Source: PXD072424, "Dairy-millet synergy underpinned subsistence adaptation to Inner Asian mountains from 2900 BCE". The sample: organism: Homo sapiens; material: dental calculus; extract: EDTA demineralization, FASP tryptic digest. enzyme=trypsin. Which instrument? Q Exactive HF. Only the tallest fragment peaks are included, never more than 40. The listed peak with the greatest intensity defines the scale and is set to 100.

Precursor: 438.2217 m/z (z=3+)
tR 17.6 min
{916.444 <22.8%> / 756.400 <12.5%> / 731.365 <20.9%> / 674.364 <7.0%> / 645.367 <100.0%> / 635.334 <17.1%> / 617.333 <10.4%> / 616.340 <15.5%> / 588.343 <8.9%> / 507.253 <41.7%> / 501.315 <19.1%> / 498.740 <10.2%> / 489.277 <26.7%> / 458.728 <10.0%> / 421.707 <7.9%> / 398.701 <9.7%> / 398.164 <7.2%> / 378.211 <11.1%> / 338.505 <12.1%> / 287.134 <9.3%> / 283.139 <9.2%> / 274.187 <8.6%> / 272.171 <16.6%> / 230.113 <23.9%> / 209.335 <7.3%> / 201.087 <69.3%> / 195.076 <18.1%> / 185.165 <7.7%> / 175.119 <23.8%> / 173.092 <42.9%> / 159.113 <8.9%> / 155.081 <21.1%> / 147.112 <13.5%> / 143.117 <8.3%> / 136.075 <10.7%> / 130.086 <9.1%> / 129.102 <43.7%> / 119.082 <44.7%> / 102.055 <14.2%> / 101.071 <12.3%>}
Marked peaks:
101.071	immonium Q
102.055	immonium E
173.092	a2
175.119	y1
201.087	b2
272.171	y2
283.139	internal-PGQ
338.505	y9^3
398.164	internal-PGQD
421.707	y7-17^2
458.728	y8^2
498.740	y9-17^2
501.315	y4
507.253	y9^2
616.340	y5
731.365	y6
916.444	y8
Best match: AEVPGQDN(+0.98)TKPR, 0.99
Modified residues: deamidation on N8; Formula: C54H89N17O21; Monoisotopic mass: 1311.6419 Da; Matched intensity: 45%; Cleavages seen: 8 of 11; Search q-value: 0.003